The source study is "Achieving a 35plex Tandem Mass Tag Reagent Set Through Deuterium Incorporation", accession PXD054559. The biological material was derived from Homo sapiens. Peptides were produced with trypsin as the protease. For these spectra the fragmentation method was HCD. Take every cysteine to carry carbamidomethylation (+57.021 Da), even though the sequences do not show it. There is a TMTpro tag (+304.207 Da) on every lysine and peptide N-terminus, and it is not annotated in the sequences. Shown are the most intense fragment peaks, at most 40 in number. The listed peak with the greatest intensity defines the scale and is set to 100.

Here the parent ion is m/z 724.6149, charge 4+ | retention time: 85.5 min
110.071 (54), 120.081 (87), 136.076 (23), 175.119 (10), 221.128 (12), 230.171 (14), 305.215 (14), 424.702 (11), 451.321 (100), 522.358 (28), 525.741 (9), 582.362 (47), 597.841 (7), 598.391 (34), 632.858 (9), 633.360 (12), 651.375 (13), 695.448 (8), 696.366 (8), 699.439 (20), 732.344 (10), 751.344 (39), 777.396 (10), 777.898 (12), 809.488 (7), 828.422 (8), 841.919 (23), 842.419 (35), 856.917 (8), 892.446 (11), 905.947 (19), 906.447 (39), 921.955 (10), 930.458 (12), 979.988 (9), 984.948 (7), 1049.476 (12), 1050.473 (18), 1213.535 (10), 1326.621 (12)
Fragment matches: 451.321 [y1], 598.391 [y2], 699.439 [y3], 751.344 [b4], 1050.473 [b7], 1213.535 [b8], 1326.621 [b9], 732.344 [b10 2+], 984.948 [b15 2+], 1049.476 [b16 2+], 110.071 [imm(H)], 120.081 [imm(F)], 136.076 [imm(Y)], 305.215 [tag ion]
Shortlist:
* ESDDPMAYIHFTAEGEVTFK, 99%
PTMs: only the fixed ones; Chemical formula: C118[13C]14H197N25[15N]4O41S; Matched intensity: 53%; Cleavages seen: 10 of 19; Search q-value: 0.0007; Protein match: Endoplasmin (HSP90B1, P14625); Organism: Homo sapiens; Neutral mass: 2894.430 Da; Stretches of unproven order: E1-D4, P5-A7, F11-G15